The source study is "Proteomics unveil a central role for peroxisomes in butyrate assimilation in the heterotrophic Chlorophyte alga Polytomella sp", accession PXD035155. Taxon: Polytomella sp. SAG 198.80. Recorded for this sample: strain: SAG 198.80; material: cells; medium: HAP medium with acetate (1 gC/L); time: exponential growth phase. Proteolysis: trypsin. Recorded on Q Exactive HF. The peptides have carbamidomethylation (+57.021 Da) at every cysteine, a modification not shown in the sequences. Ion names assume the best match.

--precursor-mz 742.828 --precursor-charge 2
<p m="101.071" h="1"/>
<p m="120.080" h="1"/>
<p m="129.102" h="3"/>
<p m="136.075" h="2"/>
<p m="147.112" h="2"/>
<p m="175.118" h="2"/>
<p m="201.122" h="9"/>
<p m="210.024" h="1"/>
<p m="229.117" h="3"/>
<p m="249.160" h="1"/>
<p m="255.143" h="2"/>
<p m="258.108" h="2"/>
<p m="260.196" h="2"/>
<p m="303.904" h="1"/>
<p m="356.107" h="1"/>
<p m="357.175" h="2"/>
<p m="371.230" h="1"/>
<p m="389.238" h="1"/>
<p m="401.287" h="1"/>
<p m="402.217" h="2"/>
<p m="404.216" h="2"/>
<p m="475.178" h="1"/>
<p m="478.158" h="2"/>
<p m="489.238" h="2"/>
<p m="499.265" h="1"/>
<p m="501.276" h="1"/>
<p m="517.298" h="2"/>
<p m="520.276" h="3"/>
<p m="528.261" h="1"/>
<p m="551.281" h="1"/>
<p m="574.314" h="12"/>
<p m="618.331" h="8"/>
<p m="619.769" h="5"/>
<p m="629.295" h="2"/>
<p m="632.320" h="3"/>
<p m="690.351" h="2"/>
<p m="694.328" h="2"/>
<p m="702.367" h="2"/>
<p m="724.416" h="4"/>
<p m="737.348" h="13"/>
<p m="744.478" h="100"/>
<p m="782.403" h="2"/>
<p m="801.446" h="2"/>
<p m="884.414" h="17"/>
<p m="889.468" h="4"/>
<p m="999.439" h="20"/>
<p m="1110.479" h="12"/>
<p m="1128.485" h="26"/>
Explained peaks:
y1: 147.112
y2: 260.196
y3: 389.238
y5: 517.298
y6: 574.314
y7: 737.348
y8: 884.414
y9: 999.439
y10: 1128.485
b2: 229.117
b3: 357.175
y1-18: 129.102
y3-18: 371.230
y10-18: 1110.479
y11-18^2: 619.769
a2: 201.122
int(QE): 258.108
Q immonium: 101.071
F immonium: 120.080
Interpretation: DLQEDFM[Dioxidation]GGAELK
Probability correct: 0.90
Modifications: dioxidation on M7 | Intensity explained: 46% | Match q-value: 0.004 | Protein: Elongation factor Tu, chloroplastic (PPAR00522_LOCUS3207, A0A6U0UDS7) | Protein positions: 546-558 | Precursor neutral mass: 1483.641 Da | Residues whose order the peaks leave open: D1-L2, G9-A10